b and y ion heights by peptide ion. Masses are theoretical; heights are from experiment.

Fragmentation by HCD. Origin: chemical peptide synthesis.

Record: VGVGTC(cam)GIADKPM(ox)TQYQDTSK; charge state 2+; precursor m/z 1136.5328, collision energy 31
```text
mass_to_charge:147.113 | RelativeIntensity:15.87 | id:y1
mass_to_charge:157.097 | RelativeIntensity:10.27 | id:b2
mass_to_charge:234.145 | RelativeIntensity:33.76 | id:y2
mass_to_charge:256.166 | RelativeIntensity:8.86 | id:b3
mass_to_charge:335.193 | RelativeIntensity:70.36 | id:y3
mass_to_charge:450.219 | RelativeIntensity:64.26 | id:y4
mass_to_charge:574.265 | RelativeIntensity:13.27 | id:b6
mass_to_charge:578.278 | RelativeIntensity:41.97 | id:y5
mass_to_charge:741.341 | RelativeIntensity:63.72 | id:y6
mass_to_charge:744.371 | RelativeIntensity:28.03 | id:b8
mass_to_charge:815.408 | RelativeIntensity:23.19 | id:b9
mass_to_charge:869.400 | RelativeIntensity:23.56 | id:y7
mass_to_charge:930.435 | RelativeIntensity:69.38 | id:b10
mass_to_charge:970.448 | RelativeIntensity:37.04 | id:y8
mass_to_charge:1008.954 | RelativeIntensity:35.01 | id:y18 2+
mass_to_charge:1058.530 | RelativeIntensity:40.97 | id:b11
mass_to_charge:1086.999 | RelativeIntensity:24.28 | id:y20 2+
mass_to_charge:1214.536 | RelativeIntensity:100.00 | id:y10
mass_to_charge:1342.631 | RelativeIntensity:32.40 | id:y11
mass_to_charge:1457.658 | RelativeIntensity:28.20 | id:y12
mass_to_charge:1528.695 | RelativeIntensity:49.51 | id:y13
mass_to_charge:1698.800 | RelativeIntensity:14.78 | id:y15
```

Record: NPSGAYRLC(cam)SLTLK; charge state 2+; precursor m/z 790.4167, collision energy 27
```text
mass_to_charge:147.113 | RelativeIntensity:44.87 | id:y1
mass_to_charge:212.103 | RelativeIntensity:11.11 | id:b2
mass_to_charge:260.197 | RelativeIntensity:36.13 | id:y2
mass_to_charge:361.245 | RelativeIntensity:30.83 | id:y3
mass_to_charge:660.822 | RelativeIntensity:32.81 | id:b12 2+
mass_to_charge:684.869 | RelativeIntensity:12.81 | id:y12 2+
mass_to_charge:733.395 | RelativeIntensity:100.00 | id:y13 2+
mass_to_charge:746.358 | RelativeIntensity:10.21 | id:b7
mass_to_charge:1106.505 | RelativeIntensity:10.04 | id:b10
mass_to_charge:1219.589 | RelativeIntensity:28.22 | id:b11
mass_to_charge:1281.698 | RelativeIntensity:25.42 | id:y11
mass_to_charge:1368.730 | RelativeIntensity:10.13 | id:y12
mass_to_charge:1433.721 | RelativeIntensity:13.27 | id:b13
```

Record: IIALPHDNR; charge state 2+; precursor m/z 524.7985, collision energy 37
```text
mass_to_charge:175.119 | RelativeIntensity:33.15 | id:y1
mass_to_charge:227.175 | RelativeIntensity:71.29 | id:b2
mass_to_charge:289.162 | RelativeIntensity:38.82 | id:y2
mass_to_charge:298.213 | RelativeIntensity:43.16 | id:b3
mass_to_charge:319.654 | RelativeIntensity:25.90 | id:y5 2+
mass_to_charge:468.257 | RelativeIntensity:6.16 | id:y8 2+
mass_to_charge:541.248 | RelativeIntensity:12.94 | id:y4
mass_to_charge:638.300 | RelativeIntensity:100.00 | id:y5
mass_to_charge:751.385 | RelativeIntensity:10.99 | id:y6
mass_to_charge:822.422 | RelativeIntensity:55.76 | id:y7
mass_to_charge:935.506 | RelativeIntensity:7.67 | id:y8
```

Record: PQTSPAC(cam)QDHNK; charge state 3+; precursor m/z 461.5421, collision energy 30
```text
mass_to_charge:226.119 | RelativeIntensity:51.81 | id:b2
mass_to_charge:261.156 | RelativeIntensity:16.52 | id:y2
mass_to_charge:414.198 | RelativeIntensity:77.64 | id:b4
mass_to_charge:485.214 | RelativeIntensity:100.00 | id:y8 2+
mass_to_charge:513.242 | RelativeIntensity:20.26 | id:y4
mass_to_charge:528.730 | RelativeIntensity:25.95 | id:y9 2+
mass_to_charge:579.254 | RelativeIntensity:14.81 | id:y10 2+
mass_to_charge:582.288 | RelativeIntensity:30.71 | id:b6
mass_to_charge:641.300 | RelativeIntensity:17.41 | id:y5
mass_to_charge:801.331 | RelativeIntensity:56.30 | id:y6
mass_to_charge:872.368 | RelativeIntensity:19.24 | id:y7
```

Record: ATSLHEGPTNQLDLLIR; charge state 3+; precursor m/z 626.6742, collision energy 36
```text
mass_to_charge:173.092 | RelativeIntensity:14.70 | id:b2
mass_to_charge:175.119 | RelativeIntensity:28.61 | id:y1
mass_to_charge:260.124 | RelativeIntensity:1.20 | id:b3
mass_to_charge:288.203 | RelativeIntensity:14.95 | id:y2
mass_to_charge:373.208 | RelativeIntensity:1.02 | id:b4
mass_to_charge:397.196 | RelativeIntensity:1.17 | id:b8 2+
mass_to_charge:401.287 | RelativeIntensity:22.13 | id:y3
mass_to_charge:447.719 | RelativeIntensity:0.57 | id:b9 2+
mass_to_charge:504.741 | RelativeIntensity:3.31 | id:b10 2+
mass_to_charge:510.267 | RelativeIntensity:10.42 | id:b5
mass_to_charge:514.371 | RelativeIntensity:62.45 | id:y4
mass_to_charge:568.770 | RelativeIntensity:3.44 | id:b11 2+
mass_to_charge:629.398 | RelativeIntensity:100.00 | id:y5
mass_to_charge:639.310 | RelativeIntensity:14.83 | id:b6
mass_to_charge:696.331 | RelativeIntensity:17.29 | id:b7
mass_to_charge:739.368 | RelativeIntensity:0.76 | id:b14 2+
mass_to_charge:742.482 | RelativeIntensity:46.66 | id:y6
mass_to_charge:753.407 | RelativeIntensity:1.85 | id:y13 2+
mass_to_charge:793.384 | RelativeIntensity:2.23 | id:b8
mass_to_charge:870.541 | RelativeIntensity:11.75 | id:y7
mass_to_charge:894.432 | RelativeIntensity:6.90 | id:b9
mass_to_charge:984.584 | RelativeIntensity:5.26 | id:y8
mass_to_charge:1008.474 | RelativeIntensity:7.62 | id:b10
mass_to_charge:1085.631 | RelativeIntensity:1.99 | id:y9
mass_to_charge:1136.533 | RelativeIntensity:4.48 | id:b11
mass_to_charge:1182.684 | RelativeIntensity:1.26 | id:y10
mass_to_charge:1239.706 | RelativeIntensity:3.51 | id:y11
mass_to_charge:1368.748 | RelativeIntensity:1.15 | id:y12
```

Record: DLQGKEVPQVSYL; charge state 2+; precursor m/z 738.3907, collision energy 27
```text
mass_to_charge:132.102 | RelativeIntensity:4.53 | id:y1
mass_to_charge:229.118 | RelativeIntensity:10.42 | id:b2
mass_to_charge:295.165 | RelativeIntensity:40.43 | id:y2
mass_to_charge:357.177 | RelativeIntensity:10.42 | id:b3
mass_to_charge:382.197 | RelativeIntensity:12.12 | id:y3
mass_to_charge:434.232 | RelativeIntensity:4.40 | id:b8 2+
mass_to_charge:481.266 | RelativeIntensity:4.14 | id:y4
mass_to_charge:498.261 | RelativeIntensity:20.72 | id:b9 2+
mass_to_charge:542.293 | RelativeIntensity:12.40 | id:b5
mass_to_charge:547.796 | RelativeIntensity:17.15 | id:b10 2+
mass_to_charge:591.312 | RelativeIntensity:13.18 | id:b11 2+
mass_to_charge:609.324 | RelativeIntensity:2.05 | id:y5
mass_to_charge:624.335 | RelativeIntensity:1.53 | id:y11 2+
mass_to_charge:671.336 | RelativeIntensity:14.03 | id:b6
mass_to_charge:672.843 | RelativeIntensity:3.78 | id:b12 2+
mass_to_charge:706.377 | RelativeIntensity:54.83 | id:y6
mass_to_charge:770.404 | RelativeIntensity:100.00 | id:b7
mass_to_charge:805.445 | RelativeIntensity:2.65 | id:y7
mass_to_charge:867.457 | RelativeIntensity:5.10 | id:b8
mass_to_charge:995.516 | RelativeIntensity:29.27 | id:b9
mass_to_charge:1094.584 | RelativeIntensity:25.49 | id:b10
mass_to_charge:1119.604 | RelativeIntensity:7.45 | id:y10
mass_to_charge:1181.616 | RelativeIntensity:16.49 | id:b11
```

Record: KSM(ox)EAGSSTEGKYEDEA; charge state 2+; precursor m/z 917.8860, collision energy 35
```text
mass_to_charge:216.134 | RelativeIntensity:24.13 | id:b2
mass_to_charge:219.098 | RelativeIntensity:10.06 | id:y2
mass_to_charge:334.124 | RelativeIntensity:27.34 | id:y3
mass_to_charge:363.170 | RelativeIntensity:22.77 | id:b3
mass_to_charge:463.167 | RelativeIntensity:13.19 | id:y4
mass_to_charge:492.212 | RelativeIntensity:30.05 | id:b4
mass_to_charge:563.249 | RelativeIntensity:46.67 | id:b5
mass_to_charge:605.274 | RelativeIntensity:19.48 | id:b12 2+
mass_to_charge:620.271 | RelativeIntensity:22.61 | id:b6
mass_to_charge:626.230 | RelativeIntensity:30.79 | id:y5
mass_to_charge:686.806 | RelativeIntensity:77.92 | id:b13 2+
mass_to_charge:707.303 | RelativeIntensity:27.47 | id:b7
mass_to_charge:751.327 | RelativeIntensity:92.73 | id:b14 2+
mass_to_charge:754.325 | RelativeIntensity:32.81 | id:y6
mass_to_charge:794.335 | RelativeIntensity:25.53 | id:b8
mass_to_charge:808.841 | RelativeIntensity:100.00 | id:b15 2+
mass_to_charge:811.347 | RelativeIntensity:74.10 | id:y7
mass_to_charge:873.362 | RelativeIntensity:35.55 | id:b16 2+
mass_to_charge:895.383 | RelativeIntensity:34.13 | id:b9
mass_to_charge:940.389 | RelativeIntensity:22.73 | id:y8
mass_to_charge:1024.425 | RelativeIntensity:60.05 | id:b10
mass_to_charge:1041.437 | RelativeIntensity:13.50 | id:y9
mass_to_charge:1081.447 | RelativeIntensity:44.37 | id:b11
mass_to_charge:1128.469 | RelativeIntensity:17.54 | id:y10
mass_to_charge:1209.542 | RelativeIntensity:30.82 | id:b12
mass_to_charge:1215.501 | RelativeIntensity:10.70 | id:y11
mass_to_charge:1272.523 | RelativeIntensity:27.98 | id:y12
mass_to_charge:1343.560 | RelativeIntensity:16.79 | id:y13
```

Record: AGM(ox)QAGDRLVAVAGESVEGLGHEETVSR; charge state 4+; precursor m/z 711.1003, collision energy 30
```text
mass_to_charge:129.066 | RelativeIntensity:8.18 | id:b2
mass_to_charge:175.119 | RelativeIntensity:18.90 | id:y1
mass_to_charge:262.151 | RelativeIntensity:5.08 | id:y2
mass_to_charge:276.101 | RelativeIntensity:25.46 | id:b3
mass_to_charge:402.177 | RelativeIntensity:12.55 | id:b8 2+
mass_to_charge:404.160 | RelativeIntensity:7.44 | id:b4
mass_to_charge:429.209 | RelativeIntensity:6.88 | id:y7 2+
mass_to_charge:457.720 | RelativeIntensity:10.80 | id:y8 2+
mass_to_charge:462.267 | RelativeIntensity:6.24 | id:y4
mass_to_charge:475.197 | RelativeIntensity:10.21 | id:b5
mass_to_charge:508.253 | RelativeIntensity:33.84 | id:b10 2+
mass_to_charge:542.773 | RelativeIntensity:24.58 | id:y10 2+
mass_to_charge:543.772 | RelativeIntensity:62.79 | id:b11 2+
mass_to_charge:591.310 | RelativeIntensity:8.43 | id:y5
mass_to_charge:593.306 | RelativeIntensity:17.38 | id:b12 2+
mass_to_charge:607.294 | RelativeIntensity:17.26 | id:y11 2+
mass_to_charge:628.824 | RelativeIntensity:7.41 | id:b13 2+
mass_to_charge:656.828 | RelativeIntensity:17.25 | id:y12 2+
mass_to_charge:657.335 | RelativeIntensity:16.31 | id:b14 2+
mass_to_charge:680.352 | RelativeIntensity:5.91 | id:y20 3+
mass_to_charge:700.344 | RelativeIntensity:40.23 | id:y13 2+
mass_to_charge:720.352 | RelativeIntensity:16.85 | id:y6
mass_to_charge:732.385 | RelativeIntensity:5.70 | id:y21 3+
mass_to_charge:764.866 | RelativeIntensity:19.18 | id:y14 2+
mass_to_charge:765.372 | RelativeIntensity:16.43 | id:b16 2+
mass_to_charge:789.735 | RelativeIntensity:25.07 | id:y23 3+
mass_to_charge:793.376 | RelativeIntensity:100.00 | id:y15 2+
mass_to_charge:813.414 | RelativeIntensity:27.12 | id:y24 3+
mass_to_charge:828.895 | RelativeIntensity:72.07 | id:y16 2+
mass_to_charge:856.100 | RelativeIntensity:20.61 | id:y25 3+
mass_to_charge:857.411 | RelativeIntensity:18.79 | id:y7
mass_to_charge:878.429 | RelativeIntensity:34.06 | id:y17 2+
mass_to_charge:879.428 | RelativeIntensity:19.13 | id:b18 2+
mass_to_charge:913.948 | RelativeIntensity:32.81 | id:y18 2+
mass_to_charge:914.433 | RelativeIntensity:77.98 | id:y8
mass_to_charge:1015.499 | RelativeIntensity:10.39 | id:b10
mass_to_charge:1084.538 | RelativeIntensity:19.30 | id:y10
mass_to_charge:1086.536 | RelativeIntensity:24.87 | id:b11
mass_to_charge:1213.581 | RelativeIntensity:8.90 | id:y11
```